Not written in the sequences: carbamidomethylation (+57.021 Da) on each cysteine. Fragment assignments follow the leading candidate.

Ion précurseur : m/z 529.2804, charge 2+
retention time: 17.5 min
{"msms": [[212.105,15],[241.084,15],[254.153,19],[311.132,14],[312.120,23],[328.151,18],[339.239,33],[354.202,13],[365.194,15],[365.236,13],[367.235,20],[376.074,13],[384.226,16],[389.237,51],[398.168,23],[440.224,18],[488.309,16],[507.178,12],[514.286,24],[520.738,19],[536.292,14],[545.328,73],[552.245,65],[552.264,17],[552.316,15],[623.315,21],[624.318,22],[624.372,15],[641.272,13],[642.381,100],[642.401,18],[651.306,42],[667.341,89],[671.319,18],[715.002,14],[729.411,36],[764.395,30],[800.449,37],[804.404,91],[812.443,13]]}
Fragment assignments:
  389.237 y3
  488.309 y4
  545.328 y5
  642.381 y6
  729.411 y7
  800.449 y8
  624.372 y6-H2O
  241.084 b2-NH3
  311.132 b3-H2O
  312.120 b3-NH3
  398.168 b4-H2O
  552.245 b6-H2O
  651.306 b7-H2O
  764.395 b8-H2O
  367.235 int(PGVL)
What it could be:
#1 QEASPGVLEK, probability 99%
Modified residues: none | Elemental formula: C45H76N12O17 | Precursor error: +1.0 ppm | Matched intensity: 49% | Bond coverage: 6 of 9 | Precursor neutral mass: 1056.546 Da | Stretches of unproven order: Q1-E2, L8-K10

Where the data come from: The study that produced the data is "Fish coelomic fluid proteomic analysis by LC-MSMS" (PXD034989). The digestion used trypsin. For these measurements the instrument was timsTOF Pro.